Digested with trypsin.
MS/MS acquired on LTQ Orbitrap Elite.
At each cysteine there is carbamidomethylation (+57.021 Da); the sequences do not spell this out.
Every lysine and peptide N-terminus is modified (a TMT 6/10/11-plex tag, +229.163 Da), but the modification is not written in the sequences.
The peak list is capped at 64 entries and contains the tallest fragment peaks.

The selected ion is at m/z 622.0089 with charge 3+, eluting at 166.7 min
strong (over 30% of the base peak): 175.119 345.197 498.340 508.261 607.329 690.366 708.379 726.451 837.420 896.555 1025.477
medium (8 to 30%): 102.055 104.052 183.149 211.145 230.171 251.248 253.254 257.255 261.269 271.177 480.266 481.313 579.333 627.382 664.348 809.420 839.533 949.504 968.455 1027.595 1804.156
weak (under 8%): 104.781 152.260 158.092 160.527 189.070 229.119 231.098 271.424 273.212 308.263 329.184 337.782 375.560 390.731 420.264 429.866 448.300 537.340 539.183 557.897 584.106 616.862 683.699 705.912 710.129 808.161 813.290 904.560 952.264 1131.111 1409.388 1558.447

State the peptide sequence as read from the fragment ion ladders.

Precursor m/z 622.0089 at 3+ works out to 1863.005 Da neutral mass.

Starting from water plus a proton (19.018), the y series reads from the C-terminus:
y1 175.119: +156.101 = R
y ion 498.340: +323.221 = an unresolved gap
y ion 627.382: +129.042 = E
y ion 726.451: +99.069 = V
y ion 839.533: +113.082 = L/I
y ion 896.555: +57.022 = G
y ion 1027.595: +131.040 = M
How far from the last y ion to MH+? 836.42 = an unresolved gap

For the b series, read from the N-terminus and start from a proton (1.007):
b1 345.197: +344.190 = D with the terminal +229.16
b2 508.261: +163.064 = Y
b3 607.329: +99.068 = V
b4 708.379: +101.050 = T
b5 837.420: +129.041 = E
b6 968.455: +131.035 = M
b7 1025.477: +57.022 = G

Combined: DYVTEMGLVE<gap 323.221>R. These steps give only the mass of each gap. L stands for leucine or isoleucine, which have the same mass.

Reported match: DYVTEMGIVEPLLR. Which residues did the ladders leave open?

PLL weighs 323.221, for the gap of 323.221.
Calculated mass 1863.001 Da; observed 1863.005 Da.

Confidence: 99%
Identified fragments: 498.340 (y4), 508.261 (b2), 837.420 (b5), 726.451 (y6), 607.329 (b3), 690.366 (b4-H2O), 1025.477 (b7), 896.555 (y8), 708.379 (b4), 175.119 (y1), 345.197 (b1), 104.052 (immonium M), 809.420 (a5), 627.382 (y5), 183.149 (int. PL-CO), 480.266 (a2), 481.313 (y4-NH3), 271.177 (y2-NH3), 968.455 (b6), 211.145 (int. PL), 230.171 (whole tag), 839.533 (y7), 579.333 (a3), 102.055 (immonium E), 1027.595 (y9), 229.119 (int. VE), 231.098 (int. TE), 158.092 (y1-NH3), 189.070 (int. MG)